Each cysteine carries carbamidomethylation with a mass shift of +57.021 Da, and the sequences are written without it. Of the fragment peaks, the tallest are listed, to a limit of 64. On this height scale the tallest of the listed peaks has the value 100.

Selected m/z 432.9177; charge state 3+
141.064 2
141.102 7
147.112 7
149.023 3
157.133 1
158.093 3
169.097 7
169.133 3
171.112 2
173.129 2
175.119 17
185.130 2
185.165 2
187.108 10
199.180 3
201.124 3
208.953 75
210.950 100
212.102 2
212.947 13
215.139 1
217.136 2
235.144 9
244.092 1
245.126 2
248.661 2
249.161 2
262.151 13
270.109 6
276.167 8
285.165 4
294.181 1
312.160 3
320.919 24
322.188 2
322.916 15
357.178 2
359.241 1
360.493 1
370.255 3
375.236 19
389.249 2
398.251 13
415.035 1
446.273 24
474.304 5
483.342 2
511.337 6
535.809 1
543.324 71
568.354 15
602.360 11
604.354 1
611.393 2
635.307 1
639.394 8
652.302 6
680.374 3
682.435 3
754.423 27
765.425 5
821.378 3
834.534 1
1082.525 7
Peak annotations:
m/z 175.12: y1 +R
m/z 262.15: y2 +S
m/z 375.24: y3 +I
m/z 446.27: y4 +A
m/z 543.32: y5 +P
m/z 285.17: b2 +RQ
m/z 398.25: b3 +I
m/z 511.34: b4 +L
m/z 568.35: b5 +G
m/z 639.39: b6 +A
m/z 754.42: b7 +D
m/z 158.09: y1-17
m/z 245.13: y2-17
m/z 276.17: b5-17^2
m/z 370.26: a3
m/z 483.34: a4
m/z 244.09: int(GAD)
m/z 357.18: int(LGAD)
Match: RQILGADPAISR
Confidence in the match: firm, 99%
Mods: none; Theoretical neutral mass: 1295.7310 Da; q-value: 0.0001

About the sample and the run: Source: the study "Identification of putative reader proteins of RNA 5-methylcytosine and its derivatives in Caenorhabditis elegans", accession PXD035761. The sample was taken from Caenorhabditis elegans. Recorded for this sample: material: whole worm lysate, RNA bait pulldown; time: gravid adult; medium: NGM plates with E. coli HB101. Enzyme: trypsin. The spectra were recorded on Q Exactive. Note that fragments of known charge are reported as if singly charged.